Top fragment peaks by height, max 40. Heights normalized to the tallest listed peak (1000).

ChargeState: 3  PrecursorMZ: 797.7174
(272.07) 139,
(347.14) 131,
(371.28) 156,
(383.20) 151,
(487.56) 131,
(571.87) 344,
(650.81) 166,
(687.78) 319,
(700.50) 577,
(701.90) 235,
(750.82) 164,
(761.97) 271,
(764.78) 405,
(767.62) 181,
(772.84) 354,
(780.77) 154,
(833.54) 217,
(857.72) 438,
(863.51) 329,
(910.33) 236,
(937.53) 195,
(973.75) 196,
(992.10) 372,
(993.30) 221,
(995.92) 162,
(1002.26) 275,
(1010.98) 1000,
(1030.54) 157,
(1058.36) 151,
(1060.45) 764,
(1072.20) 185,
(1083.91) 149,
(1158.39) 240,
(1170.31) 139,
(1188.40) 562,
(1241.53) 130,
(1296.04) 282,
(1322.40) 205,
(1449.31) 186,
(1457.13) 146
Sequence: M[+15.9949]DEQELTEPVWC[+57.0215]PYLLVPR
P(correct): 90%
Modified residues: oxidation on M1 and carbamidomethylation on C12
Molecular formula: C107H163N25O33S2
Calculated monoisotopic mass: 2390.1287 Da
Error: +0.7 ppm
Matched intensity: 51%
Bonds covered: 8 of 18
Source protein: WD repeat-containing protein 11 (WDR11, Q9BZH6)
Taxon: Homo sapiens
Observed mass: 2390.130 Da
Peak assignments: 1010.98 b16++, 1060.45 b17++, 700.50 y11++, 1188.40 b10+, 857.72 y7+, 764.78 y12++, 992.10 b8+, 687.78 b11++, 761.97 b6+, 993.30 b8+ M+1, 767.62 b12++, 371.28 y3+, 272.07 y2+, 1170.31 b10-H2O+

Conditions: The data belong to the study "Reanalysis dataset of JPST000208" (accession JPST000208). The sample under study is from Homo sapiens. Sample conditions: material: cultured cells; health: colorectal cancer; mixed cell lines: SW480 (non-metastatic) and SW620 (metastatic). Digest: trypsin. The experiment used LTQ Orbitrap Velos as its mass spectrometer. Fragment masses are of low resolution, good to about 0.5 m/z.